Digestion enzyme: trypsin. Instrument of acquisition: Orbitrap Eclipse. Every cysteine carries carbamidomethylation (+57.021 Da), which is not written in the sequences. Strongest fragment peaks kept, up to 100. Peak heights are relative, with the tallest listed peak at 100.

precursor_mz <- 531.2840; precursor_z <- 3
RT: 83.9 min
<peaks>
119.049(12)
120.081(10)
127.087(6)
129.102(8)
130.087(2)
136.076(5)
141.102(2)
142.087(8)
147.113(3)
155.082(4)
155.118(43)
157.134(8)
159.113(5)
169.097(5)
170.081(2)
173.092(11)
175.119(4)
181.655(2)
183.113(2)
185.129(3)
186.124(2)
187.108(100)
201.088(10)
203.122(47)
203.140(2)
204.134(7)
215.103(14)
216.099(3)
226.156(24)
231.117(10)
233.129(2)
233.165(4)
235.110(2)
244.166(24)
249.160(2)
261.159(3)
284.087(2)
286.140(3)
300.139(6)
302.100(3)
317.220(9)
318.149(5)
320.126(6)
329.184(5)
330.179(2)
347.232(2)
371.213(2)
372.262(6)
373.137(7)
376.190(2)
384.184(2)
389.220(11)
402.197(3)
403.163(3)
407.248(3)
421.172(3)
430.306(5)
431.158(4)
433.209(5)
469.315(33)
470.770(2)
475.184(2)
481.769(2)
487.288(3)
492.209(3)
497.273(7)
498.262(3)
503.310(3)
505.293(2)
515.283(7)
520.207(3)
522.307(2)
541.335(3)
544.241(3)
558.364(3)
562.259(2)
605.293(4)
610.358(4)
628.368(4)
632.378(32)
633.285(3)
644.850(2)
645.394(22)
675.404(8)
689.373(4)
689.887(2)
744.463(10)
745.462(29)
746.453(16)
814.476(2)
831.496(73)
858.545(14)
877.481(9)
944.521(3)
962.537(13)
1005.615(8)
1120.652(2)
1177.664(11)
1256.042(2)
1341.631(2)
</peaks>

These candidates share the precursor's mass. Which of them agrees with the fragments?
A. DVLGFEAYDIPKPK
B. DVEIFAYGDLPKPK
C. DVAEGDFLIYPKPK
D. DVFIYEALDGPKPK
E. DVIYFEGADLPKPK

C, which is DVAEGDFLIYPKPK. b and y ion matches: 6 for A, 6 for B, 14 for C, 6 for D and 6 for E.

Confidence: 0.99
What each peak is: 120.081: F immonium, 129.102: y1-H2O, 130.087: y1-NH3, 136.076: Y immonium, 147.113: y1, 187.108: a2, 215.103: b2, 226.156: y2-H2O, 244.166: y2, 284.087: int(EGD-H2O), 286.140: b3, 302.100: int(EGD), 320.126: int(GDF), 372.262: y3, 373.137: int(AEGD), 376.190: int(DFL), 389.220: int(YPK), 433.209: int(GDFL), 469.315: y4, 503.310: y8^2, 632.378: y5, 644.850: y11-H2O^2, 689.373: y12^2, 745.462: y6, 858.545: y7, 1005.615: y8, 1120.652: y9, 1177.664: y10